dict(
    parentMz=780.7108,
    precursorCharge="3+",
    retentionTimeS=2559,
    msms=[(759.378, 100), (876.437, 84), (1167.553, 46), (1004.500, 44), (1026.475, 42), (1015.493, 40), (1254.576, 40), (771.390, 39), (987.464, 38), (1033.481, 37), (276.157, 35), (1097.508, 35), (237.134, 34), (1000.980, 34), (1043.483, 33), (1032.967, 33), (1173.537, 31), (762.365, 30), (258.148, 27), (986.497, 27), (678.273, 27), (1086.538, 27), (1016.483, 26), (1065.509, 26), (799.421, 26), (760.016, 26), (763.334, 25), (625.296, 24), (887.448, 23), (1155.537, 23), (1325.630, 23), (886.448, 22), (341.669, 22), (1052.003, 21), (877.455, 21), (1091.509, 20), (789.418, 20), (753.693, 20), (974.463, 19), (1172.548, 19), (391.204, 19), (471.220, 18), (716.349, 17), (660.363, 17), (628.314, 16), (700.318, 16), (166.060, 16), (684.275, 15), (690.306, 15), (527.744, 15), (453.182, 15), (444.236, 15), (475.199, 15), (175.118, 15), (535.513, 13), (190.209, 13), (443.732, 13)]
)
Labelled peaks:
y2: 276.157
y5: 660.363
y6: 789.418
y7: 876.437
y8: 1004.500
y9: 1167.553
y10: 1254.576
y11: 1325.630
b7: 799.421
b8: 886.448
b8++: 443.732
b9: 1015.493
b10: 1086.538
b11: 1173.537
b18++: 1032.967
b19++: 1097.508
y2-H2O: 258.148
y6-H2O: 771.390
y8-H2O: 986.497
y8-NH3: 987.464
y13-H2O++: 762.365
b2-NH3: 237.134
b6-H2O++: 341.669
b7-H2O++: 391.204
b11-H2O: 1155.537
p-CH4SO+++: 759.378
b8 13C: 887.448
Candidate: RPPTM[Oxidation]TVSEASYQSERVEEK, 0.99
Chemical formula: C97H158N28O37S
Calculated monoisotopic mass: 2339.1063 Da
Explained intensity: 59%
From protein: LIM domain only protein 7 (LMO7, Q8WWI1)
Protein positions: 815-834
Stretches of unproven order: R1-V7, R16-E18

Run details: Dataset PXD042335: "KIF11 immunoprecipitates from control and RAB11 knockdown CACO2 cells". Material from Homo sapiens was analysed. Conditions of this sample: strain: Caco2; material: cell lysate immunoprecipitate. Proteins were subjected to digestion with trypsin. Recorded with HCD fragmentation (instrument: Q Exactive HF).